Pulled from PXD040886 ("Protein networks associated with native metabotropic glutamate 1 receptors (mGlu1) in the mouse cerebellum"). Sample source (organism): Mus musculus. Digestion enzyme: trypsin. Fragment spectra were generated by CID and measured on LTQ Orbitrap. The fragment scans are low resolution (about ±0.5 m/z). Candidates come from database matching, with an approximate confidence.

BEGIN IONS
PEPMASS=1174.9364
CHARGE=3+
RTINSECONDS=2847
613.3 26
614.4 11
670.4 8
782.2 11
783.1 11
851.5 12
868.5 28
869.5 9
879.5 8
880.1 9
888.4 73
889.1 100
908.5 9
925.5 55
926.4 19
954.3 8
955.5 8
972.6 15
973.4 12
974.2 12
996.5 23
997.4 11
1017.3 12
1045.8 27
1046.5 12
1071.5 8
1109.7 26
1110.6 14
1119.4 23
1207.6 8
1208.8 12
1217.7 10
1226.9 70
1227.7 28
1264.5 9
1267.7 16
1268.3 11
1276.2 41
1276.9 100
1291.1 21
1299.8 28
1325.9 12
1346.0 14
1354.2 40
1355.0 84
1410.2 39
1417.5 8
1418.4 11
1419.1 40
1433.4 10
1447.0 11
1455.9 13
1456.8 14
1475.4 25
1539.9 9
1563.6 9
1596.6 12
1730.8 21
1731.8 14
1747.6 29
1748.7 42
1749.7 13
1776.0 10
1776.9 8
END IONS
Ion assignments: y6 at 613.3; y9 +PGT at 868.5; y10 +G at 925.5; y11 +A at 996.5; y12 +L at 1109.7; y13 +V at 1208.8; y18 at 1776.0; y18²⁺ at 888.4; y21²⁺ +SGI at 1017.3; y22²⁺ +G at 1045.8; y23²⁺ +F at 1119.4; y25²⁺ +TN at 1226.9; y26²⁺ +V at 1276.2; y27²⁺ +V at 1325.9; y28²⁺ +G at 1354.2; y29²⁺ +Q at 1418.4; y32²⁺ +DQL at 1596.6; b9 at 972.6; b10 +V at 1071.5; b23²⁺ at 1207.6; b25²⁺ +LA at 1299.8; b29²⁺ at 1455.9; y10-NH3 at 908.5; y18-H2O²⁺ at 879.5; y25-H2O²⁺ at 1217.7; b6-H2O at 670.4; b9-H2O at 954.3; b9-NH3 at 955.5; y9-NH3 or y26³⁺ at 851.5; y6 iso1 at 614.4; y9 iso1 at 869.5; y10 iso1 at 926.4; y11 iso1 at 997.4; y12 iso1 at 1110.6; y18 iso1 at 1776.9
Leading candidate: SLMDQLQGVVTNFGSGIPDFHAVLAGPGTPGNGLR, probability 0.99
PTMs: none | Elemental formula: C155H244N44O48S | Calculated mass: 3521.7725 Da | Error: +4.2 ppm | Intensity explained: 49% | Bond coverage: 16 of 34 | Observed mass: 3521.787 Da | Order taken from the database: S1-M3, D4-L6, T11-N12, S15-I17, P18-A22, P27-T29, P30-R35